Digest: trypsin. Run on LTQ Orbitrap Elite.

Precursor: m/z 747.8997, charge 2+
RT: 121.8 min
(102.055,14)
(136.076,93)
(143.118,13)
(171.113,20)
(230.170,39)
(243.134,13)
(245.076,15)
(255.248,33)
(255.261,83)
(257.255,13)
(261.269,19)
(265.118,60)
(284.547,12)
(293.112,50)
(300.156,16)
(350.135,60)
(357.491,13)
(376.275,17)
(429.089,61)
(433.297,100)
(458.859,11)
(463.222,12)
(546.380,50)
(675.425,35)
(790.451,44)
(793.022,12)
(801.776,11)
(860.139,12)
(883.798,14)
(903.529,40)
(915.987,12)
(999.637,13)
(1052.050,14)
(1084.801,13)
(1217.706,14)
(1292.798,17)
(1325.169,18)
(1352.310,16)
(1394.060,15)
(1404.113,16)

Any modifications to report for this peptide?
Yes, as follows: a TMT 6/10/11-plex tag on K11.

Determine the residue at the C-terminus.
Residue: lysine (K).

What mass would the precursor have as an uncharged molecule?
From (m/z − 1.00728) × 2 we get 1493.785 Da.

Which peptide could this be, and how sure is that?
YEGLEIDELGK(tmt) [99%]

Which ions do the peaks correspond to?
433.30 (y2) | 136.08 (imm Y) | 350.14 (b3) | 265.12 (a2) | 546.38 (y3) | 293.11 (b2) | 790.45 (y5) | 903.53 (y6) | 230.17 (tag ion) | 675.43 (y4) | 171.11 (internal GL) | 376.28 (y1) | 300.16 (internal EGL) | 245.08 (internal DE) | 102.06 (imm E) | 143.12 (internal GL-CO) | 243.13 (internal LE) | 463.22 (b4)

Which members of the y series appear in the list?
y1, y2, y3, y4, y5 and y6.

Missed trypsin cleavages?
Zero missed sites.

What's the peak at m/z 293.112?
That's b2 at m/z 293.112, in other words the first 2 residues (YE), charge 1+.